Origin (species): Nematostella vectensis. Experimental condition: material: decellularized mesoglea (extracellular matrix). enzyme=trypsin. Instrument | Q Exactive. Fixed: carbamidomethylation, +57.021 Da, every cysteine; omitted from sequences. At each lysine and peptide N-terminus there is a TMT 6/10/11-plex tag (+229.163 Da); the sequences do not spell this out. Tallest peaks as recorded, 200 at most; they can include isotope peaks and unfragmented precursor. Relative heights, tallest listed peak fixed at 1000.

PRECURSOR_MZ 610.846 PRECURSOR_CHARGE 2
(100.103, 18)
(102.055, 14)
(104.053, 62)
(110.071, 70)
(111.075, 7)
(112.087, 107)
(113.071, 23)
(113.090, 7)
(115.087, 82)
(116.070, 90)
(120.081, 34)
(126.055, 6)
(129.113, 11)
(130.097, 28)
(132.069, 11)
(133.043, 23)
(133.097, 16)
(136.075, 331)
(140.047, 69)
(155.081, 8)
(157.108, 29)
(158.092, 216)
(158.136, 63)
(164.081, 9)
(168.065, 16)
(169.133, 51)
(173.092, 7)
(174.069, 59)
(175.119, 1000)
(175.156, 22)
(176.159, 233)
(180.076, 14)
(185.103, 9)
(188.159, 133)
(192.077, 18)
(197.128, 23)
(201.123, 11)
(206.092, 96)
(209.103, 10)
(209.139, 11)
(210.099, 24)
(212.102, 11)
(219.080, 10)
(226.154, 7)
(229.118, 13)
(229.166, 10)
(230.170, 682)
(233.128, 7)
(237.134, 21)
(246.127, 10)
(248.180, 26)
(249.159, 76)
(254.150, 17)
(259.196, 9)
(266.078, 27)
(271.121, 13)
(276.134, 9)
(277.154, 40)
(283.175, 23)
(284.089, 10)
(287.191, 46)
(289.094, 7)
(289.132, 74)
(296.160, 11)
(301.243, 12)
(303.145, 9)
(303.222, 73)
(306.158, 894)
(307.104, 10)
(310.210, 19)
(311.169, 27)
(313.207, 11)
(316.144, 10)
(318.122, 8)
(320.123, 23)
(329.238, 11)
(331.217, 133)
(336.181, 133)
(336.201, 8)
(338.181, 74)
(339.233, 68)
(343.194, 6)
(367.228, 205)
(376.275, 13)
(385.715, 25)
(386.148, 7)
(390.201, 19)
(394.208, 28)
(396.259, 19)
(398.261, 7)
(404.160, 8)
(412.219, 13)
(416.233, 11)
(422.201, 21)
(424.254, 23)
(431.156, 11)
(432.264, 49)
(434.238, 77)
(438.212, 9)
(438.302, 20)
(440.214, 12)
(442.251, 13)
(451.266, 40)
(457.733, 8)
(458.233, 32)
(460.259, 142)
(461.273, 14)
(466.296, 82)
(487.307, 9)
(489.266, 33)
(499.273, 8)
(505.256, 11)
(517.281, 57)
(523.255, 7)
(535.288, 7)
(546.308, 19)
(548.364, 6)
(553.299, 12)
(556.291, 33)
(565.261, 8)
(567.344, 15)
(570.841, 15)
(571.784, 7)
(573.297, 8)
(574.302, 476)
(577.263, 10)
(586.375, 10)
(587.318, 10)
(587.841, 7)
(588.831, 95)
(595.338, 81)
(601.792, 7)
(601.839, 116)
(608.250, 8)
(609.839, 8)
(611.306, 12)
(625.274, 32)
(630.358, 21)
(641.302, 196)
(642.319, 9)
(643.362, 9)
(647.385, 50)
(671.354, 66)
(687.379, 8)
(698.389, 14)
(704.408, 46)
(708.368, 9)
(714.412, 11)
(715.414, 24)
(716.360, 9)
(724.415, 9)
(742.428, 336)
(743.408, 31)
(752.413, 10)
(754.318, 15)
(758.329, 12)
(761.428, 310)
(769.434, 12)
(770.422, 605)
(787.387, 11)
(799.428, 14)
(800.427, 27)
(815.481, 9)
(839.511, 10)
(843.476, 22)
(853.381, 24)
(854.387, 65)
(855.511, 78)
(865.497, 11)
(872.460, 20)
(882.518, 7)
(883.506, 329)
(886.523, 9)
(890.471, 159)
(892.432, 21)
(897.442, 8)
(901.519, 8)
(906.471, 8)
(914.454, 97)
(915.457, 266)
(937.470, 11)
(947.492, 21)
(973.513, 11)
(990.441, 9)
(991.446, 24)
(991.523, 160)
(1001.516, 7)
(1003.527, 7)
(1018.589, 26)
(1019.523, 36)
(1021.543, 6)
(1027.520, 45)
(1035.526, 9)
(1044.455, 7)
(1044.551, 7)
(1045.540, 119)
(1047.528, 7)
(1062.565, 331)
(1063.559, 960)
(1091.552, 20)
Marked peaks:
* 175.119 = y1
* 230.170 = whole tag
* 770.422 = b6
* 574.302 = b4
* 742.428 = a6
* 136.075 = Y immonium
* 883.506 = b7
* 761.428 = y7
* 158.092 = y1-NH3
* 890.471 = y8
* 460.259 = b2
* 331.217 = b1
* 601.839 = precursor-H2O++
* 112.087 = R-NH3 immonium
* 855.511 = a7
* 434.238 = y3-NH3
* 338.181 = y2
* 303.222 = a1
* 671.354 = b5
* 517.281 = b3
* 647.385 = y5
* 432.264 = a2
* 704.408 = y6
* 451.266 = y3
* 556.291 = b4-H2O
* 157.108 = y1-H2O
* 311.169 = int GGPV
* 630.358 = y5-NH3
* 872.460 = y8-H2O
* 546.308 = a4
* 310.210 = int PVL
* 254.150 = int GPV
* 102.055 = E immonium
* 442.251 = b2-H2O
* 129.113 = R immonium
* 865.497 = b7-H2O
* 212.102 = int GGP
* 752.413 = b6-H2O
* 643.362 = a5
* 687.379 = y6-NH3
* 499.273 = b3-H2O
* 113.090 = R-NH3 immonium isotope
Possible identities:
  TEGGPVLYR, probability 99%
Modifications: only the fixed ones; Monoisotopic mass: 1219.6764 Da; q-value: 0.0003; Source protein: Uncharacterized protein (NEMVEDRAFT_v1g186944, A7S8H5); Residues: 239-247; Residues the ladder does not order: none